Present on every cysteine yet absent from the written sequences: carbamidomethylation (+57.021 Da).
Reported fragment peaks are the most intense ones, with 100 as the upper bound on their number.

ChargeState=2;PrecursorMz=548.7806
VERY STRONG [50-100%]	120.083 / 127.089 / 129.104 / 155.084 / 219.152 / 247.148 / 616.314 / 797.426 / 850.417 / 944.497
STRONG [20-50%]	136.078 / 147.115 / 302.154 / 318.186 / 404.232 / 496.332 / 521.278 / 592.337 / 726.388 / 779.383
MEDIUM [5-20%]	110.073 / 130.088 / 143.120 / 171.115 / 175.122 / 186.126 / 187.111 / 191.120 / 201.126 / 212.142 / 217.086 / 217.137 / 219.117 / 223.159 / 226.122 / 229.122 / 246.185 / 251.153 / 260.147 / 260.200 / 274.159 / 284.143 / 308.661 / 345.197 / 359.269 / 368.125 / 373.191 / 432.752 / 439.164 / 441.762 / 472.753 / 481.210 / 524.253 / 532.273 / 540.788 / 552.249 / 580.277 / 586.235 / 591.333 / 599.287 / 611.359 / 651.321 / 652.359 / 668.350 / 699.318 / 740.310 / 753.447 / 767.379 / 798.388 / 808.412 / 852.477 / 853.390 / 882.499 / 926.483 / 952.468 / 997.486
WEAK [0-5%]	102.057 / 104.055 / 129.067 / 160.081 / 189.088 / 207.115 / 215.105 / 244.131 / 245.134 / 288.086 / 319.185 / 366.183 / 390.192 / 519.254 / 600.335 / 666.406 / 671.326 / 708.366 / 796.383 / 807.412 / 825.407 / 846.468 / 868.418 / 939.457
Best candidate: VFAYPDTQR
Conf.: 0.99
Modifications: none
Chemical formula: C50H73N13O15
Measured neutral mass: 1095.547 Da
Order not shown by the fragments: T7-Q8
Assignments:
120.083 immonium F
616.314 y5
850.417 y7
219.152 a2
247.148 b2
318.186 b3
779.383 y6
136.078 immonium Y
404.232 y3
175.122 y1
308.661 y5 2+
997.486 y8
599.287 y5-NH3
390.192 y6 2+
519.254 y4

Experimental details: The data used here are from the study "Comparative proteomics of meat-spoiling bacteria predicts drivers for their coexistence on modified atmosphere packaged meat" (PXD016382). Sample details: material: bacterial cells; medium: meat simulation medium; time: exponential growth phase. Digestion protease: trypsin. Instrument = Q Exactive HF-X; fragmentation = HCD.